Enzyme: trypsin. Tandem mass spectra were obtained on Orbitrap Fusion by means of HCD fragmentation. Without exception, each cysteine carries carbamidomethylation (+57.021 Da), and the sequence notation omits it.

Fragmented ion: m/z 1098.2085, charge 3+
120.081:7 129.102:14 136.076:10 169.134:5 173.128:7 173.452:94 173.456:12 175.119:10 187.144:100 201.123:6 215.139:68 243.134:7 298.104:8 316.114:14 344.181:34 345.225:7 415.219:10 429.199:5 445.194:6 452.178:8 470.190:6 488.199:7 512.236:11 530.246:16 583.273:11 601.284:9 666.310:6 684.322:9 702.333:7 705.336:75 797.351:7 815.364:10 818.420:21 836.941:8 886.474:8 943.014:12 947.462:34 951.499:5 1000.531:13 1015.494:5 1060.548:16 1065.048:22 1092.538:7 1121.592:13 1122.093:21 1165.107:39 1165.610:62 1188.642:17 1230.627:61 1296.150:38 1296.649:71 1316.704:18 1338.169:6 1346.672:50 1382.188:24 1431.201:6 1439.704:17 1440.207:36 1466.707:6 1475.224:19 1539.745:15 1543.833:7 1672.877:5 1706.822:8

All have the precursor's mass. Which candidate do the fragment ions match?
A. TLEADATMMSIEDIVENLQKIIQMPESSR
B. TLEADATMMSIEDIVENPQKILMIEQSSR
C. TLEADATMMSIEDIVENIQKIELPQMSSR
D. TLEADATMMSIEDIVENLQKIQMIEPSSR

Choice C, TLEADATMMSIEDIVENIQKIELPQMSSR.

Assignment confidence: 0.99
Matched peaks:
173.128  internal SI-CO
175.119  y1
187.144  a2
201.123  internal SI
215.139  b2
243.134  internal LE
298.104  internal EAD-H2O
316.114  internal EAD
344.181  b3
415.219  b4
429.199  internal LEAD
445.194  internal SIED
512.236  b5-H2O
530.246  b5
583.273  b6-H2O
601.284  b6
684.322  b7-H2O
702.333  b7
705.336  y6
815.364  b8-H2O
818.420  y7
836.941  y14++
886.474  y15++
943.014  y16++
947.462  y8
1000.531  y17++
1060.548  y9
1065.048  y18++
1092.538  prec-NH3+++
1121.592  y19++
1122.093  y19++ isotope
1165.107  y20++
1165.610  y20++ isotope
1188.642  y10
1230.627  y21++
1296.150  y22++
1296.649  y22++ isotope
1316.704  y11
1338.169  y23-NH3++
1346.672  y23++
1382.188  y24++
1431.201  y25-NH3++
1439.704  y25++
1440.207  y25++ isotope
1466.707  y26-NH3++
1475.224  y26++
1539.745  y27++
1543.833  y13
1672.877  y14